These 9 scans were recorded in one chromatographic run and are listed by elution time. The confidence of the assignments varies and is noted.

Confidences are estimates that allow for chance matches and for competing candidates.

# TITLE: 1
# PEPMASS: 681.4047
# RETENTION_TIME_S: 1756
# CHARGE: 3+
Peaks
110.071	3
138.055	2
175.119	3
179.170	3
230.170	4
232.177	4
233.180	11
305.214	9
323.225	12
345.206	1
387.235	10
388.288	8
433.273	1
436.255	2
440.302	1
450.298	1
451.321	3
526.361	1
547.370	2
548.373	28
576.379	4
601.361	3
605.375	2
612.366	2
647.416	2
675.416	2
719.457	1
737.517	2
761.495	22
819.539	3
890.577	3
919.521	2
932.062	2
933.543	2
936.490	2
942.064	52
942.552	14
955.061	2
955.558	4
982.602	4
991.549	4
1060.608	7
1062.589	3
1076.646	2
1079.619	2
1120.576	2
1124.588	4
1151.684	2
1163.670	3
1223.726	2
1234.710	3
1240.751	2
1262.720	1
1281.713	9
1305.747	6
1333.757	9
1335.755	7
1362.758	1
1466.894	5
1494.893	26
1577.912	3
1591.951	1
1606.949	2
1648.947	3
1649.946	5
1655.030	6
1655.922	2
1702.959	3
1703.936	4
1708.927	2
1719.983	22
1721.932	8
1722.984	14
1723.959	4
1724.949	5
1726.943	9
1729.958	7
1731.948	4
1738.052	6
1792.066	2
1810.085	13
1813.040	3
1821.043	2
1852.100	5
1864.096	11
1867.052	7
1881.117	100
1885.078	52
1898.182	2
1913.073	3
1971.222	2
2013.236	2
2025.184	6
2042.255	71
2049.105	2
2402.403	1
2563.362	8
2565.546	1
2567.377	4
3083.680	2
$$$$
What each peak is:
- y1 +K[+304.2071], 451.321
- y2 +P, 548.373
- y4 +GR, 761.495
- y7 +PSD, 1060.608
- y9 +NK[+304.2071], 1606.949
- b1 +[+304.2071]-M, 436.255
- b3 +NK[+304.2071], 982.602
- b6 +PSD, 1281.713
- whole tag, 305.214
Leading candidate: [+304.2071]-MNK[+304.2071]PSDGRPK[+304.2071] - 60%; or another sequence or form - 40%

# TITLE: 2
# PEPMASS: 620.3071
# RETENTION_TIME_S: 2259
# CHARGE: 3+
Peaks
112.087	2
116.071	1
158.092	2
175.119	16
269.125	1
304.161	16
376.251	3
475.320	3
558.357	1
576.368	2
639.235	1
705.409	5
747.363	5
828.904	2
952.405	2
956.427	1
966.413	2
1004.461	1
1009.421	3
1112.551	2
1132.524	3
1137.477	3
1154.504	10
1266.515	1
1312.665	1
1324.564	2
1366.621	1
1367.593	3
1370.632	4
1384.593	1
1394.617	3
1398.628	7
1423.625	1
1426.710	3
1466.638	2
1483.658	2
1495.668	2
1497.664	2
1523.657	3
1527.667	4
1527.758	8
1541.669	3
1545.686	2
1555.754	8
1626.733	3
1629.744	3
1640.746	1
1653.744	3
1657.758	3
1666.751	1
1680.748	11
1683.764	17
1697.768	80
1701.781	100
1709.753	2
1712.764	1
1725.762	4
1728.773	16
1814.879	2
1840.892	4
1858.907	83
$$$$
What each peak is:
- y1 +R, 175.119
- y2 +E, 304.161
- y6, 747.363
- y9 +GAE, 1004.461
- y10 +Q, 1132.524
- y12 +TE[+21.9819], 1384.593
- y13 +V, 1483.658
- b1 +[+304.2071]-A, 376.251
- b2 +V, 475.320
- b3 +T, 576.368
- b8, 1112.551
- b10 +LS, 1312.665
- b11 +N, 1426.710
- b12 +E, 1555.754
- y1-NH3, 158.092
- y11-NH3, 1266.515
- y13-NH3, 1466.638
- b3-H2O, 558.357
- a12, 1527.758
- precursor, 1858.907
- immonium R-NH3, 112.087
Leading candidate: [+304.2071]-AVTEQGAELSNEER with a sodium ion in place of a proton (+21.982 Da) (unlocalised) - 90%

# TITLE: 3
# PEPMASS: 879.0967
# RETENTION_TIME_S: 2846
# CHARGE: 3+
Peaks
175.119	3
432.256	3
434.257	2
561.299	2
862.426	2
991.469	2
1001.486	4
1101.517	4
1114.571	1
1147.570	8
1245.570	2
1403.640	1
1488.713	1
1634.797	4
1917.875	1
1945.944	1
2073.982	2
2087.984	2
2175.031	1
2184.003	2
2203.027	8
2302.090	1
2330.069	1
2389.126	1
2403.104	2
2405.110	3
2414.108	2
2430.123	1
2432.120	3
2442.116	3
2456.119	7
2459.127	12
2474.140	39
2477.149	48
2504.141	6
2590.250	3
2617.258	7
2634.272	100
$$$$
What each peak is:
- y1 +R, 175.119
- y4 +VSA, 432.256
- y5 +E, 561.299
- y8 +TAE, 862.426
- y9 +E, 991.469
- y10 +R, 1147.570
- y15, 1634.797
- y21^2+, 1101.517
- b1 +[+304.2071]-E, 434.257
- b7, 1001.486
- b8 +L, 1114.571
- b12, 1488.713
- b16, 1945.944
- y11-NH3, 1245.570
- y13-NH3, 1403.640
- y18-NH3, 1917.875
- y20-NH3, 2087.984
- y21-H2O, 2184.003
Leading candidate: [+304.2071]-EN[-17.0265]GINGELTSADRETAEEVSAR - 30%; or [+304.2071]-ENGIN[-17.0265]GELTSADRETAEEVSAR - 10%; or another sequence or form - 60%

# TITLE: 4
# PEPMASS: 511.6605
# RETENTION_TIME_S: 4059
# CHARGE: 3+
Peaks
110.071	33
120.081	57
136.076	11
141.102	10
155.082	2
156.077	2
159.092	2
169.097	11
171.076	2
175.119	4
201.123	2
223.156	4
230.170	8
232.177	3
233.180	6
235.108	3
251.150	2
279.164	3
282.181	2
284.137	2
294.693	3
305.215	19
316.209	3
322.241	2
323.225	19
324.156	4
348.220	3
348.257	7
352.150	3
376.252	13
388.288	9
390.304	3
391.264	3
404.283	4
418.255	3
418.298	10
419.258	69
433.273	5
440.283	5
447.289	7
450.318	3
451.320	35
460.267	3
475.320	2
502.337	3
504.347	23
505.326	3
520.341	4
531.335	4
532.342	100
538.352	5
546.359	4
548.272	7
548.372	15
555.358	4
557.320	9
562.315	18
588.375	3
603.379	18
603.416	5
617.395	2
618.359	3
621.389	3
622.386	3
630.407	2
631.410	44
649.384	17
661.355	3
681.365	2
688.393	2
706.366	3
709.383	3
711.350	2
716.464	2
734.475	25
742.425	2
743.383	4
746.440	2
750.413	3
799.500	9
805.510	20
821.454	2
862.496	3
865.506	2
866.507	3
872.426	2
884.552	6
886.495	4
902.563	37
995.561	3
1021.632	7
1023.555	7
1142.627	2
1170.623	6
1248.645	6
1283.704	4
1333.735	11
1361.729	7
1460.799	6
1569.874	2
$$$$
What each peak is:
- y1 +K[+304.2071], 451.320
- y2 +S, 538.352
- y3 +T[-18.0106], 621.389
- y4 +L, 734.475
- y5 +A, 805.510
- y6 +P, 902.563
- b1 +[+304.2071]-N, 419.258
- b2 +I, 532.342
- b3 +V, 631.410
- b5 +PA, 799.500
- y2-H2O, 520.341
- y3-H2O, 603.379
- y4-H2O, 716.464
- y6-H2O, 884.552
- a1, 391.264
- a2, 504.347
- a3, 603.416
- PA-CO internal, 141.102
- PA internal, 169.097
- T[-18.0106]S internal, 171.076
- PAL internal, 282.181
- whole tag, 305.215
Leading candidate: [+304.2071]-NIVPALT[-18.0106]SK[+304.2071] - 85%; or [+304.2071]-NIVPALTS[-18.0106]K[+304.2071] - 5%

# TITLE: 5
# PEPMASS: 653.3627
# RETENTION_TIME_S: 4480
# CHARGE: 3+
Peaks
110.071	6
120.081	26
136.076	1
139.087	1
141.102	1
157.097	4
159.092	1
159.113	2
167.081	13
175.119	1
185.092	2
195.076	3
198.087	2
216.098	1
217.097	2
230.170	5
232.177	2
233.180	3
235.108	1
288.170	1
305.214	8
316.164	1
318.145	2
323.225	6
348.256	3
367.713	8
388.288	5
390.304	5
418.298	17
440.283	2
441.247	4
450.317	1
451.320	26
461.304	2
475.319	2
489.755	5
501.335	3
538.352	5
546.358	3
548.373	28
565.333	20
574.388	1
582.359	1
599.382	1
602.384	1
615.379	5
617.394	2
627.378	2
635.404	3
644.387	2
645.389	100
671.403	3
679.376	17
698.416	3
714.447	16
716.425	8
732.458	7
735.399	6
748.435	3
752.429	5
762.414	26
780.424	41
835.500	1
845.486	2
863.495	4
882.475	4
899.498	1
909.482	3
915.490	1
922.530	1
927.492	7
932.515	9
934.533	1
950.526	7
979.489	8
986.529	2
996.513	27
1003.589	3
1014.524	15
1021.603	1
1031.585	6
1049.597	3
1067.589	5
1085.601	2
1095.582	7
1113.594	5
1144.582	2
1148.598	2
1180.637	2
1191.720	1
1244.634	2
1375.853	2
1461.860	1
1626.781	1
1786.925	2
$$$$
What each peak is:
- y1 +K[+304.2071], 451.320
- y2 +P, 548.373
- y3 +S[-18.0106], 617.394
- y4 +P, 714.447
- y5 +M, 845.486
- y7 +SV, 1031.585
- b1 +[+304.2071]-I, 418.298
- b2 +M[+15.9949], 565.333
- b3 +N, 679.376
- b4 +T, 780.424
- b5 +F, 927.492
- b6 +S, 1014.524
- b7 +V, 1113.594
- b8 +M, 1244.634
- y3-H2O, 599.382
- b2-CH4SO, 501.335
- b3-CH4SO, 615.379
- b4-CH4SO, 716.425
- b4-H2O, 762.414
- b5-CH4SO, 863.495
- b5-H2O, 909.482
- b6-CH4SO, 950.526
- b6-H2O, 996.513
- b7-CH4SO, 1049.597
- b7-H2O, 1095.582
- b8-CH4SO, 1180.637
- a1, 390.304
- a4, 752.429
- a5, 899.498
- a6, 986.529
- a7, 1085.601
- PS[-18.0106]-CO internal, 139.087
- PS[-18.0106] internal, 167.081
- NT-H2O internal, 198.087
- NT internal, 216.098
- FS-H2O internal, 217.097
- FS internal, 235.108
- immonium F, 120.081
- whole tag, 305.214
Leading candidate: [+304.2071]-IM[+15.9949]NTFSVMPS[-18.0106]PK[+304.2071] - 85%; or another sequence or form - 15%

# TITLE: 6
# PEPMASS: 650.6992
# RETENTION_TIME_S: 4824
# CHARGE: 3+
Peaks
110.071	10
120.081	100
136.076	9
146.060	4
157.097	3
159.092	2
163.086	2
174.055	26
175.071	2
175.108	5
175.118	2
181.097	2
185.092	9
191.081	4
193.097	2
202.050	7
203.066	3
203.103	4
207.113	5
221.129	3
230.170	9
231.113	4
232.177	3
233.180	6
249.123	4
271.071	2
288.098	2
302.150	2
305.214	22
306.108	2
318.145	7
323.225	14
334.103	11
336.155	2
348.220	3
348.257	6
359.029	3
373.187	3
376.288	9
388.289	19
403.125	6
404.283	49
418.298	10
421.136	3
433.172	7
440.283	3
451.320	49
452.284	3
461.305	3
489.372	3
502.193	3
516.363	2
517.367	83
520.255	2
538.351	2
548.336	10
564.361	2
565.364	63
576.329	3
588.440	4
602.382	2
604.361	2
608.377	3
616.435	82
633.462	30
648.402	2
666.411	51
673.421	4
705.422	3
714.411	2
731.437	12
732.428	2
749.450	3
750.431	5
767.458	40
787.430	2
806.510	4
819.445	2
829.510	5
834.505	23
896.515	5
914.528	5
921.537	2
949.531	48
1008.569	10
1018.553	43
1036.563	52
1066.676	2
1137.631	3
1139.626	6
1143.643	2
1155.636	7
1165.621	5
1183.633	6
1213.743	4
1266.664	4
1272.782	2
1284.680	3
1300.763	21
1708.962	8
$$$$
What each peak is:
- y1 +K[+304.2071], 451.320
- y2 +N, 565.364
- y3 +T, 666.411
- y4 +T, 767.458
- y5 +F, 914.528
- b1 +[+304.2071]-V, 404.283
- b2 +I, 517.367
- b3 +V, 616.435
- b4 +W[+31.9898], 834.505
- b5 +D, 949.531
- b6 +S, 1036.563
- b7 +F, 1183.633
- b8 +T, 1284.680
- y2-NH3, 548.336
- y3-H2O, 648.402
- y4-H2O, 749.450
- y4-NH3, 750.431
- y5-H2O, 896.515
- b6-H2O, 1018.553
- b7-H2O, 1165.621
- b8-H2O, 1266.664
- a1, 376.288
- a2, 489.372
- a3, 588.440
- a4, 806.510
- a5, 921.537
- a6, 1008.569
- a7, 1155.636
- DS-CO internal, 175.071
- TT-CO internal, 175.108
- TT-H2O internal, 185.092
- DS internal, 203.066
- TT internal, 203.103
- FT-CO internal, 221.129
- FT-H2O internal, 231.113
- FT internal, 249.123
- W[+31.9898]D-CO internal, 306.108
- VW[+31.9898] internal, 318.145
- W[+31.9898]D internal, 334.103
- SFT internal, 336.155
- W[+31.9898]DS-H2O internal, 403.125
- W[+31.9898]DS internal, 421.136
- VW[+31.9898]D internal, 433.172
- immonium F, 120.081
- immonium W, 159.092
- whole tag, 305.214
Leading candidate: [+304.2071]-VIVW[+31.9898]DSFTTNK[+304.2071] - 90%

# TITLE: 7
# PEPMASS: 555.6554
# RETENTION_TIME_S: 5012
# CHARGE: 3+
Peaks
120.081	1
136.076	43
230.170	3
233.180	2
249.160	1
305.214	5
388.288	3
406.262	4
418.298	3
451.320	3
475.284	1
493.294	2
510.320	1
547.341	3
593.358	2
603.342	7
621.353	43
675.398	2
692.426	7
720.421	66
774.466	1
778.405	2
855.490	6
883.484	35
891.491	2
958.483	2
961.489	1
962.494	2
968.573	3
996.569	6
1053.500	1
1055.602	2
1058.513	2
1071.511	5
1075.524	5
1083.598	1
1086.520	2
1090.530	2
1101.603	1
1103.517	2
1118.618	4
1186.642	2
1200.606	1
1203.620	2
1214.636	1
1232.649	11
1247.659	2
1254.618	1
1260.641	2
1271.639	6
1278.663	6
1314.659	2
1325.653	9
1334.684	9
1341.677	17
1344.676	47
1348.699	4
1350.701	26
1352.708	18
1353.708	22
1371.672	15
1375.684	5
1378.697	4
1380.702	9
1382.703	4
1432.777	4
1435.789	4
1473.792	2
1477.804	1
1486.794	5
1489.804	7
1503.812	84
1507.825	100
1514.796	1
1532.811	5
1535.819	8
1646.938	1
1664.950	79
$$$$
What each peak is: no ion series assigned
Leading candidate: not identified

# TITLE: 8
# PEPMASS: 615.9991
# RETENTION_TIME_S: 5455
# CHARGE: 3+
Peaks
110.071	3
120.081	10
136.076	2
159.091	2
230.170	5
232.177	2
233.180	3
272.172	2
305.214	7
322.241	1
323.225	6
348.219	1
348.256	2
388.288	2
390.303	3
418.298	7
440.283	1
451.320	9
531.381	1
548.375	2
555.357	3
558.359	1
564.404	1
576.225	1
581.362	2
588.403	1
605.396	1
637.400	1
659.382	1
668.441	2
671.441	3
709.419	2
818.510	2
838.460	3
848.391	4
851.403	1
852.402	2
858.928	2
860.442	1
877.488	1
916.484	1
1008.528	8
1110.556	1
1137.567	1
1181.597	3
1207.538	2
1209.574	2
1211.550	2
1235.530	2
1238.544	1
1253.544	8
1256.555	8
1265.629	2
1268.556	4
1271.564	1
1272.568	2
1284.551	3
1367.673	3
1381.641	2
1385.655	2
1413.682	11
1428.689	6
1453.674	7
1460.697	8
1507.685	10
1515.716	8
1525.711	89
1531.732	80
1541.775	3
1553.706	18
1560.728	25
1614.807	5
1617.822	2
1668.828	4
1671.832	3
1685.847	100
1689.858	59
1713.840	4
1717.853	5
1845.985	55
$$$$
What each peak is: no ion series assigned
Leading candidate: not identified

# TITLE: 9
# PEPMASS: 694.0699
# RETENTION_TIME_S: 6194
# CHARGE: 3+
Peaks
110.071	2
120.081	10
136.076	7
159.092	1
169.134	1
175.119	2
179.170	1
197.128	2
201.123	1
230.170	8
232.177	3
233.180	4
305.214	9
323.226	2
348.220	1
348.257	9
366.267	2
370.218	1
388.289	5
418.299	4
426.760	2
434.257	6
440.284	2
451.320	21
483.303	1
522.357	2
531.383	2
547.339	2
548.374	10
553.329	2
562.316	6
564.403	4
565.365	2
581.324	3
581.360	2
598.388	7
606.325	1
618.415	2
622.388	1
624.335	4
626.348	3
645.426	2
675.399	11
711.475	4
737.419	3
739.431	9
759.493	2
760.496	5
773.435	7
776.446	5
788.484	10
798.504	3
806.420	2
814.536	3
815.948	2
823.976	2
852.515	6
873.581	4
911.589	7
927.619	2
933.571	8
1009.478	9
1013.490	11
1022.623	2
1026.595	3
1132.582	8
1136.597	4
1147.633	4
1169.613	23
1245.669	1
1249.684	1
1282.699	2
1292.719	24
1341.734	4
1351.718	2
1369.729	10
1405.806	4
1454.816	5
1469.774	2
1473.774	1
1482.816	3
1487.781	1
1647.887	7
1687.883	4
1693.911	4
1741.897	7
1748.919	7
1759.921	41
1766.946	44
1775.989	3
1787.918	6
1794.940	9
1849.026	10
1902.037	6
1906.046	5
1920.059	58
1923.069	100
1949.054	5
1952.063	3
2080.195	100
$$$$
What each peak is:
- y1 +K[+304.2071], 451.320
- y2 +F, 598.388
- y3 +I, 711.475
- y4 +S, 798.504
- y5 +L, 911.589
- y8 +PFD[+21.9819], 1292.719
- y9 +L, 1405.806
- y11^2+ +QL, 823.976
- b1 +[+304.2071]-E, 434.257
- b2 +Q, 562.316
- b3 +L, 675.399
- b4 +L, 788.484
- b7 +PFD[+21.9819], 1169.613
- b8 +L, 1282.699
- b9 +S, 1369.729
- b10 +I, 1482.816
- y2-NH3, 581.360
- b9-H2O, 1351.718
- a9, 1341.734
- a10, 1454.816
- precursor, 2080.195
- immonium F, 120.081
- whole tag, 305.214
Leading candidate: [+304.2071]-EQLLPFDLSIFK[+304.2071] + a sodium ion in place of a proton (+21.982 Da) (site open) - 90%

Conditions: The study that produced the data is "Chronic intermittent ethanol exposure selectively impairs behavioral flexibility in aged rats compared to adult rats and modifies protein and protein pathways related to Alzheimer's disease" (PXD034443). Source species: Rattus norvegicus. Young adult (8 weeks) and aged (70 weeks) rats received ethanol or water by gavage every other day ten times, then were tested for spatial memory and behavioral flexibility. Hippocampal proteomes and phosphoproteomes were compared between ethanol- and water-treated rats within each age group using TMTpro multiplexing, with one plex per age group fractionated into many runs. Sample details: material: hippocampus; time: aged (70 weeks old at start); tmt mix: ethanol gavage and water gavage rats; fraction: 5. Digested with trypsin. The peptides were measured on Q Exactive HF.